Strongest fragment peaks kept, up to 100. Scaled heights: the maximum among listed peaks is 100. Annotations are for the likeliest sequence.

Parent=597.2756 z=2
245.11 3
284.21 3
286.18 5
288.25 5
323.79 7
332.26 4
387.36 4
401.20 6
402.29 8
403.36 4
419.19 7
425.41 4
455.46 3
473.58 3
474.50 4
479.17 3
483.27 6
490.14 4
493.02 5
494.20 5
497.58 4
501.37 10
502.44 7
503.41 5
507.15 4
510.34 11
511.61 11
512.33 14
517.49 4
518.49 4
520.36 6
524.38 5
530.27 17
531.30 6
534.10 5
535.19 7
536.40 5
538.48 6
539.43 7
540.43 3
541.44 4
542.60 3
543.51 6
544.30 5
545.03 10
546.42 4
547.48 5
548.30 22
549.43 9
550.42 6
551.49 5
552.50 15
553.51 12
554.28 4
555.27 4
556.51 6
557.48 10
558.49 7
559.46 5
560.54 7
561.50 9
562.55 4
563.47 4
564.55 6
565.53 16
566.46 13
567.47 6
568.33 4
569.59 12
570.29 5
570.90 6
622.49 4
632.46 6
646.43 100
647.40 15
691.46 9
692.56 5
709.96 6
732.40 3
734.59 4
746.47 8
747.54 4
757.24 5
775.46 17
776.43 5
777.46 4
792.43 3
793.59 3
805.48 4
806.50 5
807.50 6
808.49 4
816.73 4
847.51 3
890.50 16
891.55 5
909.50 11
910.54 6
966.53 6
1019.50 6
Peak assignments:
288.25 y(2) +LR
402.29 y(3) +N
646.43 y(5) +PF
775.46 y(6) +E
890.50 y(7) +D
510.34 y(8)++ +E
419.19 b(4)
548.30 b(5) +E
792.43 b(7) +PF
501.37 y(8)-H2O++
545.03 y(9)-H2O++
286.18 b(3)-H2O
401.20 b(4)-H2O
530.27 b(5)-H2O
647.40 y(5) isotope
776.43 y(6) isotope
891.55 y(7) isotope
Potential peptides:
1) SSEDEPFNLR: 99%
Modified residues: none
Molecular formula: C50H76N14O20
Cleavages seen: 6 of 9
Observed mass: 1192.537 Da
Order taken from the database: P6-F7, L9-R10

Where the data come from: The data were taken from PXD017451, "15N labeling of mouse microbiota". Recorded for this sample: organism: Mus musculus gut microbiota; material: stool; treatment: 15N-labelled diet; mixture: labelled sample plus unlabelled day 0 reference. Proteins were subjected to digestion with trypsin. Data were collected with CID fragmentation on LTQ Orbitrap Elite. Fragment tolerance: 0.5 m/z.